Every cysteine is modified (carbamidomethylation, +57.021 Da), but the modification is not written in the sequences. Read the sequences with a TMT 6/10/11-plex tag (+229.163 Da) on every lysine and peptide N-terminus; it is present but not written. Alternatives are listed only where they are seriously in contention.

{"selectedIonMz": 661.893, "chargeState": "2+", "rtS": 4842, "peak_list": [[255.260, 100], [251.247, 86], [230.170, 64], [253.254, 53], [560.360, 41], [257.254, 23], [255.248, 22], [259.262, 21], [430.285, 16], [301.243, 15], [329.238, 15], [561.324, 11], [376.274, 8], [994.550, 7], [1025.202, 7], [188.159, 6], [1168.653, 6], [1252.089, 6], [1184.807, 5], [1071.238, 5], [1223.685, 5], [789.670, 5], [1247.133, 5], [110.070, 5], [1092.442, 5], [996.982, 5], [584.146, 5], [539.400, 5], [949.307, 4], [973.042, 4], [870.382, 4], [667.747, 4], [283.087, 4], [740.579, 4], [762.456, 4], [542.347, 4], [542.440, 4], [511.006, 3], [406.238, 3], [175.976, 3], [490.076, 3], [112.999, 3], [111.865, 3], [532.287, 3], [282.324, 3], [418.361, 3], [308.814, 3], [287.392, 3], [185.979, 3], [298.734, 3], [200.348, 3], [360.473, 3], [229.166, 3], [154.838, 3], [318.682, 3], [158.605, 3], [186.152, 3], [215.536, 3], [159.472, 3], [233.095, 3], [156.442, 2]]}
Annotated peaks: 376.274 y1 +K, 560.360 y3 +PS, 762.456 y5 +TT, 994.550 y7 +TM, 329.238 b1 +V, 430.285 b2 +T, 561.324 b3 +M, 542.347 y3-H2O, 301.243 a1, 230.170 intact tag
Sequence: VTMTTPSK, probable
Mods: only the fixed ones
Elemental formula: C52[13C]8H105N11[15N]2O17S
Calculated mass: 1321.7681 Da
Share of listed intensity explained: 28%
Bond coverage: 5 of 7
Source protein: Calponin-homology (CH) domain-containing protein (MGAL_10B092334B, A0A8B6CEG0)
Taxon: Mytilus galloprovincialis

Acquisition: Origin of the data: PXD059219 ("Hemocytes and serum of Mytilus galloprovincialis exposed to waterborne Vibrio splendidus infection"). The sample originates from Mytilus galloprovincialis. Mediterranean mussels were challenged with waterborne Vibrio splendidus for 24 hours and hemolymph proteomes were compared with unchallenged controls. Hemocytes and serum were analysed separately, each as a TMT 10-plex of 5 control and 5 infected pools, fractionated into 8 high-pH fractions. The sample: run type: fraction series; material: hemocytes; tmt mix: 5 control and 5 Vibrio splendidus infected pools; fraction: high pH fraction 6. Protease used: trypsin. The instrument was LTQ Orbitrap Elite.